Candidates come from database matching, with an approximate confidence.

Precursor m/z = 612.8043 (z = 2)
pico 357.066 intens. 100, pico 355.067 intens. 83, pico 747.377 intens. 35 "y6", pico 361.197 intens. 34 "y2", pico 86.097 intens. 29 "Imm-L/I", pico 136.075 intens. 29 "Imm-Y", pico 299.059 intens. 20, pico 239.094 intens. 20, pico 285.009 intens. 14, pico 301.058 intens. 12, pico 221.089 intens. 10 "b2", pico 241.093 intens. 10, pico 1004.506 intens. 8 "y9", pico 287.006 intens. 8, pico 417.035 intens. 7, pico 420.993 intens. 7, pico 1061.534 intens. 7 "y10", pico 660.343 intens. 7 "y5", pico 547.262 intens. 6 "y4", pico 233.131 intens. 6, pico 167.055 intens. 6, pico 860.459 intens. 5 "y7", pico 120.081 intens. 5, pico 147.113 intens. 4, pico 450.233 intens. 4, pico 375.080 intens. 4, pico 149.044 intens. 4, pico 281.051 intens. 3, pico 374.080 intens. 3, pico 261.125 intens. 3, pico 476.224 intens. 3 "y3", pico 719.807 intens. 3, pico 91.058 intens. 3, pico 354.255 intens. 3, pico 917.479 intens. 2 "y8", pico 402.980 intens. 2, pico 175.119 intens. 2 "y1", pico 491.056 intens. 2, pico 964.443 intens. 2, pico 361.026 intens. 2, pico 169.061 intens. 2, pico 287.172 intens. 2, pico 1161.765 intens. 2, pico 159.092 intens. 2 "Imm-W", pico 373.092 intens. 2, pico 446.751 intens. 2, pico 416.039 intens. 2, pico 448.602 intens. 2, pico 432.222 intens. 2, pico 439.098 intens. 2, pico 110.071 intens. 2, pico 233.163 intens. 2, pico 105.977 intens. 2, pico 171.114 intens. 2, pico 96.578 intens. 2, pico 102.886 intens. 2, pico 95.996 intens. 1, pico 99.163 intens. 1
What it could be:
1. YGSGLSLADWR (99%)
Mods: none | Monoisotopic mass: 1223.5935 Da | Error: +0.5 ppm | Share of listed intensity explained: 33% | Bond coverage: 10 of 10 | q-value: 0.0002 | Source protein: Uncharacterized lipoprotein YddW, UPF0748 family (SAMN05444388_106142, A0A1M5Q0T9) | Taxon: Flavobacterium johnsoniae | Observed mass: 1223.594 Da

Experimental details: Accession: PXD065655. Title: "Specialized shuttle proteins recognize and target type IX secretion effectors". This one is from Flavobacterium johnsoniae. Conditions of this sample: strain: CJ1827 (streptomycin-resistant derivative of ATCC 17061); material: cell lysate; medium: Casitone Yeast Extract (CYE); extract: anti-GFP co-immunoprecipitation after DSSO cross-linking. Proteins were proteolysed with trypsin. The mass spectrometer was Q Exactive Plus. Peaks come from MaxQuant's processed lists, in which most multiply charged fragments are given as 1+.